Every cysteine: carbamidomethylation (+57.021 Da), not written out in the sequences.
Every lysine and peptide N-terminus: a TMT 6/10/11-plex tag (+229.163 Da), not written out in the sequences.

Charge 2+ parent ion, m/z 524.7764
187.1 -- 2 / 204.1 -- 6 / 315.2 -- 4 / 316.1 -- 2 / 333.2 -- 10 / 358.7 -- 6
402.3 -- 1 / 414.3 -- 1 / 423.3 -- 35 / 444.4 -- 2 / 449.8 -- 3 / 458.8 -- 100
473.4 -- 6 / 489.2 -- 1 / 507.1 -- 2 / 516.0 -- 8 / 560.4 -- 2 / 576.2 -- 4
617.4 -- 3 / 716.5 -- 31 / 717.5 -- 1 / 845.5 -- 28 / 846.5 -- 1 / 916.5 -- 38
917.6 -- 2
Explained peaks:
y2	204.1
y3	333.2
y6	576.2
b2	402.3
b3	473.4
b4	560.4
b5	617.4
b6	716.5
b7	845.5
b8	916.5
y2-NH3	187.1
y3-H2O	315.2
precursor-H2O(2+)	516.0
b6 iso1	717.5
b7 iso1	846.5
b8 iso1	917.6
Likeliest peptide: TAASGVEAN
Assignment confidence: confident
Lower-ranked matches: nothing close
Share of listed intensity explained: 49%
Bonds covered: 7 of 8
Protein match: PDZ and LIM domain protein 1 (PDLIM1, O00151)
Protein's organism: Homo sapiens
Precursor neutral mass: 1047.538 Da
Specificity: one end was not made by the enzyme

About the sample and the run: organism=Homo sapiens. Recorded for this sample: fraction: 5. Digestion of the proteins employed trypsin. Setup: Orbitrap Fusion Lumos, CID. Fragment masses are of low resolution, good to about 0.5 m/z.